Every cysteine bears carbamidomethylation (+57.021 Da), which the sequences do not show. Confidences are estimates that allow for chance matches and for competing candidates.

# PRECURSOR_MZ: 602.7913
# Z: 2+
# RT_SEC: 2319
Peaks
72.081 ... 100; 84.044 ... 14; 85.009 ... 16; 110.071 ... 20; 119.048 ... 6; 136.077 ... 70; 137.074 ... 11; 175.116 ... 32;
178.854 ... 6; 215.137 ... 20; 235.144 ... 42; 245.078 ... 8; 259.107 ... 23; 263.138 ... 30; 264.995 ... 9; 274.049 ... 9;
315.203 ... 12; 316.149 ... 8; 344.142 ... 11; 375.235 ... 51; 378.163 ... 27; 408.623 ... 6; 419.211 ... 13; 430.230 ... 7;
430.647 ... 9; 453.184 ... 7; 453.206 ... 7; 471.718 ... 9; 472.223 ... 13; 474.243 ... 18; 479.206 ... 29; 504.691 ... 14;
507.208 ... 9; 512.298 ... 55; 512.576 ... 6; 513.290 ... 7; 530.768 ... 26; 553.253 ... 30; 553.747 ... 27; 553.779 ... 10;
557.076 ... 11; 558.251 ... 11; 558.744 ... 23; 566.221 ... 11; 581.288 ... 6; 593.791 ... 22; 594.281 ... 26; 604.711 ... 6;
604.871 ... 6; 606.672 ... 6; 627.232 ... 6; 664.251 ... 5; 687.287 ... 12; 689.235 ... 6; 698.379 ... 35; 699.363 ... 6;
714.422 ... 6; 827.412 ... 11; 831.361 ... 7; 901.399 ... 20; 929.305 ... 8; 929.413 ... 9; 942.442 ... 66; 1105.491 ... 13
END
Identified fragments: {"175.116": "y1", "375.235": "y3", "512.298": "y4", "698.379": "y5", "827.412": "y6", "942.442": "y7", "471.718": "y7(2+)", "1105.491": "y8", "553.253": "y8(2+)", "263.138": "b2", "378.163": "b3", "507.208": "b4", "929.413": "b7", "235.144": "a2", "593.791": "precursor-H2O(2+)", "594.281": "precursor-NH3(2+)", "245.078": "int. DE", "453.184": "int. EWH", "72.081": "imm(V)", "84.044": "imm(E-H2O)", "110.071": "imm(H)", "136.077": "imm(Y)"}
Proposed sequence: VYDEWHVTR
Match probability: 0.99
Modifications: none
Mass error: +0.6 ppm
Intensity explained: 59%
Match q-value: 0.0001
Species: Haloferax mediterranei

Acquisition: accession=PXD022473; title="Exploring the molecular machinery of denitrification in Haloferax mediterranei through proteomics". The sample was taken from Haloferax mediterranei ATCC 33500. The protease used was trypsin. Tandem mass spectra were obtained by CID.